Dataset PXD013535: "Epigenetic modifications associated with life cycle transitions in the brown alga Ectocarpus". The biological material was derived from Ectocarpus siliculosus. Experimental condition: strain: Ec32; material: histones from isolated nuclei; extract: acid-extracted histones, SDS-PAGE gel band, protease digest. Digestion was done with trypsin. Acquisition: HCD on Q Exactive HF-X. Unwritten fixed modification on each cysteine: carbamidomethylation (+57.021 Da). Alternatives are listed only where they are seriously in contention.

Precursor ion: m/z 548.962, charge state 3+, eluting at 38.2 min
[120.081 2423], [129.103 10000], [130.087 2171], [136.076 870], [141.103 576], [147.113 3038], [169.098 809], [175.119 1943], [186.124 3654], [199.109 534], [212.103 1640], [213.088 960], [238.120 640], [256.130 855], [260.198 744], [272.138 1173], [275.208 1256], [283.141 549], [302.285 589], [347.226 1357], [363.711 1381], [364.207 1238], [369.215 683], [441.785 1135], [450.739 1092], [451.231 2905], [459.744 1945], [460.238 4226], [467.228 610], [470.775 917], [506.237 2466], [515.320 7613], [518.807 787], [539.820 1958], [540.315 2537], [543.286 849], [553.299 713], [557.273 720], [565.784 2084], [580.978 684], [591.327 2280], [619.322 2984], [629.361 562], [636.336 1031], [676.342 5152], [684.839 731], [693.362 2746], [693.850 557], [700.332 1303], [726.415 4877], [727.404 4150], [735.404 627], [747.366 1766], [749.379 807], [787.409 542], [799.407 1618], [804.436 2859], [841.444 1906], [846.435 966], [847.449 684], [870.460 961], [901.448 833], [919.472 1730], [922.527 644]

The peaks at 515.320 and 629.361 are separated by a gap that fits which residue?
Delta = 114.041; match: asparagine (N) (residue mass 114.043).

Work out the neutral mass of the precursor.
Subtract 1.00728 from the m/z and multiply the result by 3: 1643.864 Da.

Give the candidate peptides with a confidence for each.
1) RDFSIGKN[+0.9840]PNPASIK	98%

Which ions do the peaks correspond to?
129.103,y1-H2O
515.320,y5
676.342,b6
726.415,y7
460.238,b8^2+
186.124,internal GK
147.113,y1
619.322,b5
451.231,b8-H2O^2+
804.436,b7
506.237,b4
120.081,immonium F
591.327,a5
130.087,y1-NH3
565.784,b10^2+
841.444,y8
919.472,b8
212.103,internal PN
363.711,y7^2+
347.226,y3
272.138,b2
213.088,internal N[+0.9840]P
256.130,internal PAS
543.286,precursor-NH3^3+
901.448,b8-H2O
169.098,internal PA
260.198,y2
684.839,b13-NH3^2+
557.273,b10-NH3^2+
369.215,internal PASI
238.120,internal PAS-H2O
467.228,internal PNPAS
141.103,internal PA-CO
629.361,y6
283.141,internal NPA
787.409,b7-NH3

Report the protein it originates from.
Photosystem I reaction center subunit II (psaD, D1J785), residues 116 to 130.